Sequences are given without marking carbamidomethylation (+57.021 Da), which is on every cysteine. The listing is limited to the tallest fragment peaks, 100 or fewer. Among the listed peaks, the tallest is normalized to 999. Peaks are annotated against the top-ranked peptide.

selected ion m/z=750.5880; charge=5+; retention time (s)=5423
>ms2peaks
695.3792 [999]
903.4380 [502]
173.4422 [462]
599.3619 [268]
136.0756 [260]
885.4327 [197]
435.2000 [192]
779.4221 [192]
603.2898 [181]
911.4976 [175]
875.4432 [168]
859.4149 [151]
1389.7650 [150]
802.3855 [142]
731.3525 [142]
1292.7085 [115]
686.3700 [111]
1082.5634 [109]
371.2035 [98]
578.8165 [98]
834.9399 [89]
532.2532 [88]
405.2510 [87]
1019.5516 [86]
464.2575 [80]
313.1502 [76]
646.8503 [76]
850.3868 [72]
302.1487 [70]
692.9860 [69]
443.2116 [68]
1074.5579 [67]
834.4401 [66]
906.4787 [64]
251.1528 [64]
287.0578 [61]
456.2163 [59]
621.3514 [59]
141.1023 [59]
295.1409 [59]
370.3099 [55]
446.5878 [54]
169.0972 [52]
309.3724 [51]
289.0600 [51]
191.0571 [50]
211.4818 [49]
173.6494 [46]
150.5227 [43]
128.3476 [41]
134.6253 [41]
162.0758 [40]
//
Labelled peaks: 695.3792: y13++, 903.4380: b8+, 136.0756: Imm-Y, 885.4327: b8-H2O+, 435.2000: b3+, 779.4221: y15++, 603.2898: b5+, 875.4432: a8+, 1389.7650: y13+, 802.3855: b7+, 731.3525: b6+, 1292.7085: y12+, 686.3700: y13-H2O++, 1082.5634: y10+, 371.2035: y3+, 834.9399: y16-NH3++, 532.2532: b4+, 405.2510: int(PPPL), 313.1502: int(PSQ), 646.8503: y12++, 302.1487: b5++, 443.2116: b8-H2O++, 834.4401: b16-H2O++, 251.1528: int(LH), 621.3514: y5+, 141.1023: int(PA-CO), 295.1409: int(PSQ-H2O), 169.0972: int(PA)
Putative peptide: RYDPAQATPPPPPLPSQYSQPAPPLSSSSLHIHSK [90%]
Modified residues: none
Calculated monoisotopic mass: 3747.9009 Da
Error: +0.7 ppm
Observed mass: 3747.904 Da

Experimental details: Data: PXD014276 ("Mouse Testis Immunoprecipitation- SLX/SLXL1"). The sample originates from Mus musculus. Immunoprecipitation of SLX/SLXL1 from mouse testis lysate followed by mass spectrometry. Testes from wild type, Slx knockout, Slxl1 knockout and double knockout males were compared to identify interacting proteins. Sample conditions: material: testis lysate; treatment: SLX/SLXL1 antibody immunoprecipitation. Protease: trypsin. Acquired with HCD fragmentation.